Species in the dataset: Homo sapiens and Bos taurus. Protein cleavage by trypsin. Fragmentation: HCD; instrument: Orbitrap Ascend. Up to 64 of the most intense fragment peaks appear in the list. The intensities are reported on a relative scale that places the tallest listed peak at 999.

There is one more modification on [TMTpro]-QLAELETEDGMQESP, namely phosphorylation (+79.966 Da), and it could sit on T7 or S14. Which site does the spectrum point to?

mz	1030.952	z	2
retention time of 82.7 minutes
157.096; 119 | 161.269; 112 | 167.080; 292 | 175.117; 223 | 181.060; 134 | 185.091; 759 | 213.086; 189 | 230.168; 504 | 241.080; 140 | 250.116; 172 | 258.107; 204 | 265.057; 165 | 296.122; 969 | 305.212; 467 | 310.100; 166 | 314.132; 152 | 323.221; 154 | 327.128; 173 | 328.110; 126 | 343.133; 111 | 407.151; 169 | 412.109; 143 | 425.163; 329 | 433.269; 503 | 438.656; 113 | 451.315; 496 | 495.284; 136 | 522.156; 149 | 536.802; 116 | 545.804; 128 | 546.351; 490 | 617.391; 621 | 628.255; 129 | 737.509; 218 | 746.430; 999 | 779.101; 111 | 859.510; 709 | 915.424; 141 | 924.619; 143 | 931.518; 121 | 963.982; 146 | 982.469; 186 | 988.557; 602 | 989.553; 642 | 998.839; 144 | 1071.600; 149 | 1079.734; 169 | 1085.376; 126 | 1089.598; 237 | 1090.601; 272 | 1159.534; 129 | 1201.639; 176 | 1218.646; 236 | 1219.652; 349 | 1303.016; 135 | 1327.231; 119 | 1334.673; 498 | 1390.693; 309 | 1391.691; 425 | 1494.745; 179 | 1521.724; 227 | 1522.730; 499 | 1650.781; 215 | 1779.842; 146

Result: site S14, [TMTpro]-QLAELETEDGMQES[Phospho]P. Fits S14, not T7: b7 at 1089.598, b8 at 1218.646 and b10 at 1390.693.

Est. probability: 99%
Annotation: y2-H3PO4 = 185.091 | y2-H2O = 265.057 | whole tag = 305.212 | y3-H3PO4 = 314.132 | y3 = 412.109 | b1 = 433.269 | y4-H2O = 522.156 | b2 = 546.351 | b3 = 617.391 | b4 = 746.430 | b5 = 859.510 | b6 = 988.557 | b6 isotope = 989.553 | b7-H2O = 1071.600 | b7 = 1089.598 | b7 isotope = 1090.601 | b8 = 1218.646 | b8 isotope = 1219.652 | b10 = 1390.693 | b10 isotope = 1391.691 | b11 = 1521.724